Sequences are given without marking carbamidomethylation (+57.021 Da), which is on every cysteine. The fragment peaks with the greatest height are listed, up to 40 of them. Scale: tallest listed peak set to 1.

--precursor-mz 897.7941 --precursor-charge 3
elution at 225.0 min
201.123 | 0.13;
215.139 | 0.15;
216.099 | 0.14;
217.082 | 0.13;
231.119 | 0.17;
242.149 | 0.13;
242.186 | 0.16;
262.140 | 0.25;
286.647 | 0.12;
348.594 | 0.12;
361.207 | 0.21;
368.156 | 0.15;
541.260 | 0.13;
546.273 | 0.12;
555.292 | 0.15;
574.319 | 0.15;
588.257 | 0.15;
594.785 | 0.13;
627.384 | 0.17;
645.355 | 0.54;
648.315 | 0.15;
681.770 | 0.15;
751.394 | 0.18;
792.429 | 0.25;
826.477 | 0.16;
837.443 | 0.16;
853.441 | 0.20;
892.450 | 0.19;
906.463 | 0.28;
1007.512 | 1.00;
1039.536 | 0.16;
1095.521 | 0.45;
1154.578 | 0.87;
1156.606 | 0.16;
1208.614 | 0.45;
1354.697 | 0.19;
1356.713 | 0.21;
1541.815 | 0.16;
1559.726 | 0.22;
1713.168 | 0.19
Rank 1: LKHELTDEELQSLFTNFANVVDK picked at isotope +1
Posterior probability: 85%
Could also be: LKHELTDEELQ(+0.98)SLFTNFANVVDK, probability 5%
Mods: none; Molecular formula: C120H188N30O40; Share of listed intensity explained: 61%; Cleavages seen: 13 of 22; From protein: Afamin (AFM, P43652); Residues: 557-579; Taxon: Homo sapiens; Observed mass: 2690.360 Da (M+1 peak); Residues the ladder does not order: L1-K2, H3-D7, S12-L13, N19-V20, D22-K23
Ion assignments, assuming the first:
201.123: int SL
215.139: int LT
216.099: int QS
217.082: int TD
242.149: int LQ
242.186: b2
262.140: y2
361.207: y3
574.319: y5
645.355: y6
792.429: y7
837.443: b7
906.463: y8
1007.512: y9
1095.521: b9
1154.578: y10
1208.614: b10
1354.697: y12

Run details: The material is from Homo sapiens. The protein sample was treated with trypsin for digestion. Ion dissociation was performed by HCD.